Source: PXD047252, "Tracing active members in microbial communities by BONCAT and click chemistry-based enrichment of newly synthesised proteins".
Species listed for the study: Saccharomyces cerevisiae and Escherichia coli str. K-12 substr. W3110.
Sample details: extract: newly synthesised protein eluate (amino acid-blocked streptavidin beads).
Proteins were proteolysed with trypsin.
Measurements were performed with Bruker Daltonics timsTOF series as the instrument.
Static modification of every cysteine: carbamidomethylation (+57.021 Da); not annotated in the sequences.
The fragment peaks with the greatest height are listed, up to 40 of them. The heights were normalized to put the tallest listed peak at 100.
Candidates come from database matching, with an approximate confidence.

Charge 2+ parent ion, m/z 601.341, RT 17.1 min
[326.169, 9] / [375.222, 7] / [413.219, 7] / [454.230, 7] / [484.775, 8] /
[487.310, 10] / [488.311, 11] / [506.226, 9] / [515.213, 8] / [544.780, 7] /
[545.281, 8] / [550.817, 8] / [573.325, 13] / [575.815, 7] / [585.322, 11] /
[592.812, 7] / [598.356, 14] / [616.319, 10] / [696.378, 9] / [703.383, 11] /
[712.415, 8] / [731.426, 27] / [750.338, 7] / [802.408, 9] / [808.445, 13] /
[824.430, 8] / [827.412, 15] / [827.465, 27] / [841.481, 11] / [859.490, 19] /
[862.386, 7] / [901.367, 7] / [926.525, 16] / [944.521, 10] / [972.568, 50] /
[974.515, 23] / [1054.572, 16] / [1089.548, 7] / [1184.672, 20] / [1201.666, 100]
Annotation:
ion	m/z
y3	375.22
y4	488.31
y6	731.43
y7	859.49
y8	972.57
y9++	550.82
b7	827.47
b8	926.53
y5-H2O	585.32
y7-H2O	841.48
b3-NH3	326.17
b4-NH3	454.23
Matches:
* TQLQKDIVEK: 99%
Chemical formula: C52H92N14O18
Theoretical neutral mass: 1200.6714 Da
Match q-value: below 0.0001
Protein match: S-adenosylmethionine synthase 2 (SAM2, P19358)
Residues: 209-218
Taxon: Saccharomyces cerevisiae
Observed mass: 1200.667 Da